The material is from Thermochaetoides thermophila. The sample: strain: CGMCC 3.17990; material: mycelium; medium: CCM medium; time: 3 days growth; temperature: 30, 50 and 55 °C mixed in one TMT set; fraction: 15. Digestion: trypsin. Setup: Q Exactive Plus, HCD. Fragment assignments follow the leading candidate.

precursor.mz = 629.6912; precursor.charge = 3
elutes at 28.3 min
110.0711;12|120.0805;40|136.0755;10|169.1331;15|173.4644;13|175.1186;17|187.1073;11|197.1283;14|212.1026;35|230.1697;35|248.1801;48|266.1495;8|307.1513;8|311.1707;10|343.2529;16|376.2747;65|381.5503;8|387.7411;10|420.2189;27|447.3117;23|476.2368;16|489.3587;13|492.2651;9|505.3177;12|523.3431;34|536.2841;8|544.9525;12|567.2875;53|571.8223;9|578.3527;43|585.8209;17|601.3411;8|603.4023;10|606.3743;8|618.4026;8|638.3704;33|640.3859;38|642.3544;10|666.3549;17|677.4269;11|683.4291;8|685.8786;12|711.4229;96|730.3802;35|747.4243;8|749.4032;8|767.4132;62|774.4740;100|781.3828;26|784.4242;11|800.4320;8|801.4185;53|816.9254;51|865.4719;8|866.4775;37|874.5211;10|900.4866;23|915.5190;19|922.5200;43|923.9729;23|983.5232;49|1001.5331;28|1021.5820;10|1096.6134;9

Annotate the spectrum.
376.27 y1, 523.34 y2, 638.37 y3, 767.41 y4, 866.48 y5, 343.25 b1, 640.39 b4, 711.42 b5, 922.52 b7, 1021.58 b8, 749.40 y4-H2O, 683.43 a5, 311.17 internal PNV, 120.08 imm F, 230.17 intact tag

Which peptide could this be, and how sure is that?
{"[TMT6plex]-LPAEAPNVVEDFK[TMT6plex]": "firm"}

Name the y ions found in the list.
y1, y2, y3, y4 and y5.

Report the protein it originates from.
Sugar phosphate phosphatase (CTHT_0068600, G0SH40, Chaetomium thermophilum), residues 368 to 380.

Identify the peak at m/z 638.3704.
m/z 638.3704 = y3; the last 3 residues (DFK), charge 1+.